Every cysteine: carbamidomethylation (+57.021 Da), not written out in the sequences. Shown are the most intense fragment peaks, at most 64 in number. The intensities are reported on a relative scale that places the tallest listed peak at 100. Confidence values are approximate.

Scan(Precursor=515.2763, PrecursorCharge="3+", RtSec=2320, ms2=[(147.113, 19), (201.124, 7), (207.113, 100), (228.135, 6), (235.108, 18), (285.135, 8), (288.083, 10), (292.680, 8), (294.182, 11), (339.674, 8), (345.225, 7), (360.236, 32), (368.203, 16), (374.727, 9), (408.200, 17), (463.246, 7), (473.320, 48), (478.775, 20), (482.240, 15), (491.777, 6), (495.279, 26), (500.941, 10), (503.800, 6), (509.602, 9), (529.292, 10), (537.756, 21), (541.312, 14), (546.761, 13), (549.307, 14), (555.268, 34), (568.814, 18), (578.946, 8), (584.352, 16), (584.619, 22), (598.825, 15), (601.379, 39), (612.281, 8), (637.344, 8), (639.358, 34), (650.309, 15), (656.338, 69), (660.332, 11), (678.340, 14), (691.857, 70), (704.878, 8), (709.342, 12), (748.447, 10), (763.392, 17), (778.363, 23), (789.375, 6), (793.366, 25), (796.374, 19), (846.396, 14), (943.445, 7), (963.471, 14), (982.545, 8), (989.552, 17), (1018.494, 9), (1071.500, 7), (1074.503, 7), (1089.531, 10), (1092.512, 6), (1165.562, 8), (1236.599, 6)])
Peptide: (carb)-LNHFPGSFQIGRK (confidence 0.85)
Error: +1.0 ppm
Bonds covered: 10 of 12
Neutral mass: 1542.807 Da
Residues whose order the peaks leave open: P5-G6, G11-R12
Interpreted peaks: 473.320 is y4 | 601.379 is y5 | 555.268 is b4 | 360.236 is y3 | 495.279 is y9++ | 778.363 is b7-H2O | 147.113 is y1 | 796.374 is b7 | 568.814 is y10++ | 989.552 is y9 | 408.200 is b3 | 584.352 is y5-NH3 | 709.342 is b6 | 748.447 is y6 | 509.602 is precursor-NH3+++ | 374.727 is y6++ | 292.680 is y5-NH3++ | 637.344 is y11++ | 463.246 is y12+++ | 1071.500 is b9 | 943.445 is b8

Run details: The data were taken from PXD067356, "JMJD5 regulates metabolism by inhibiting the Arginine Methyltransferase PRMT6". The study covers Homo sapiens and Mus musculus. Sample details: genotype: JMJD5 wild type. The protein sample was treated with trypsin for digestion. The instrument in this experiment was Orbitrap Fusion Lumos; ions were fragmented by HCD.